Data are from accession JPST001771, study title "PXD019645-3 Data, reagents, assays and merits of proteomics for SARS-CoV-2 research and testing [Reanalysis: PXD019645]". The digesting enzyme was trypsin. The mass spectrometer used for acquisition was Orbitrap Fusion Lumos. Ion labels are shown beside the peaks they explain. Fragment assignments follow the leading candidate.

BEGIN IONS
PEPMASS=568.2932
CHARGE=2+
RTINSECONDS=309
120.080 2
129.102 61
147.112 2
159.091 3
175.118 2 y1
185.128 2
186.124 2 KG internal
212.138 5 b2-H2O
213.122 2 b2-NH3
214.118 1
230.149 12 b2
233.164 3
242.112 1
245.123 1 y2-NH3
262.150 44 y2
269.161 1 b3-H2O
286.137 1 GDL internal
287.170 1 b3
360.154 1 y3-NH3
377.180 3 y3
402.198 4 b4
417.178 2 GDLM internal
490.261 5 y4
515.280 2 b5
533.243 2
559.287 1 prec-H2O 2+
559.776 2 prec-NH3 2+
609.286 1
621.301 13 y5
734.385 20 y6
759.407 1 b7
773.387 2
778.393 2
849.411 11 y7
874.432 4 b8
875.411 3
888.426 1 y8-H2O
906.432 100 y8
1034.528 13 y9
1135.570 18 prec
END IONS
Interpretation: TKGDLMIDSR
Assignment confidence: secure, 99%
Elemental formula: C46H82N14O17S
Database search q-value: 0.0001
Observed mass: 1134.572 Da
Order not fixed by the main ion series: none